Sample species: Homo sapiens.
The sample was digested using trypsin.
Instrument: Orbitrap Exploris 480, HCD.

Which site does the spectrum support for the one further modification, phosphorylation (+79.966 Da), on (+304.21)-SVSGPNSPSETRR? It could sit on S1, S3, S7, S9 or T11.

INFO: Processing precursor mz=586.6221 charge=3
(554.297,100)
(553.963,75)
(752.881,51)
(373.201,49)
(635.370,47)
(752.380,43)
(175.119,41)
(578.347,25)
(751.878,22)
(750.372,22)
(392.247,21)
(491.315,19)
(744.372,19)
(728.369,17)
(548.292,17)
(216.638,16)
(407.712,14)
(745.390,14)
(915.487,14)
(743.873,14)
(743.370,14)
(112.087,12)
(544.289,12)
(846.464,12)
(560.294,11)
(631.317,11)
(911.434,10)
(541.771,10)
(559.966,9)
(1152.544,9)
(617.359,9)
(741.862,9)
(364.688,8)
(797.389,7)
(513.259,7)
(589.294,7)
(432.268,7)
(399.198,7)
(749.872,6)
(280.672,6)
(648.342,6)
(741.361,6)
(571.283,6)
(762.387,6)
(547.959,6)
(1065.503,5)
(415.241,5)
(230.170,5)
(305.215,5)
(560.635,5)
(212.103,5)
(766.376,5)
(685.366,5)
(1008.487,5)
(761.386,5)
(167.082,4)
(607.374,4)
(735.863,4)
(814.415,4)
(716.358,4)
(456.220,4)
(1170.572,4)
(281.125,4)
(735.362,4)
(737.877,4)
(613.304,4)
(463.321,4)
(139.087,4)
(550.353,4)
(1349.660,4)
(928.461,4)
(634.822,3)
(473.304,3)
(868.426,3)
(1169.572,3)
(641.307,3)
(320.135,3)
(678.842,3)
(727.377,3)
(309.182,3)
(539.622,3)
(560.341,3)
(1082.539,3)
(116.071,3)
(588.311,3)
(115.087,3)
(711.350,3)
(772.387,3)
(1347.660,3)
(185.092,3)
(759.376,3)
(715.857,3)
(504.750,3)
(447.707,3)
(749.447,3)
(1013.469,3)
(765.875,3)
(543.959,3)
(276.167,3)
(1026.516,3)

(+304.21)-SVSGPNS(+79.97)PSETRR, modified at S7. What is seen for y6++ at 373.201, y5 at 648.342 and y6 at 745.390 fits S7 and does not fit S9. b3 at 578.347, b4 at 635.370 and b6 at 846.464 can be matched with the modification on S7, but not with it on S3. The fragment evidence, y3++ at 216.638, y6++ at 373.201 and y6 at 745.390, agrees with S7 but not with T11.

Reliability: 99%
Fragment ions: [(112.09, "immonium R-NH3"), (167.08, "internal PS-H2O"), (175.12, "y1"), (185.09, "internal PS"), (212.10, "internal PN"), (216.64, "y3++"), (305.22, "intact tag"), (364.69, "y6-NH3++"), (373.20, "y6++"), (392.25, "b1"), (407.71, "y7-H3PO4++"), (415.24, "y3-NH3"), (432.27, "y3"), (463.32, "a2"), (473.30, "b2-H2O"), (491.32, "b2"), (513.26, "y9-H3PO4++"), (541.77, "y10-H3PO4++"), (544.29, "y4-NH3"), (550.35, "a3"), (553.96, "parent-H3PO4+++"), (554.30, "parent-H3PO4+++ isotope"), (560.34, "b3-H2O"), (571.28, "internal PSETR"), (578.35, "b3"), (607.37, "a4"), (617.36, "b4-H2O"), (631.32, "y5-NH3"), (634.82, "y12-H3PO4++"), (635.37, "b4"), (648.34, "y5"), (728.37, "y6-NH3"), (745.39, "y6"), (814.42, "y7-H3PO4"), (846.46, "b6"), (915.49, "b7-H3PO4"), (928.46, "y8-H3PO4"), (1013.47, "b7"), (1082.54, "y10-H3PO4"), (1169.57, "y11-H3PO4"), (1170.57, "y11-H3PO4 isotope")]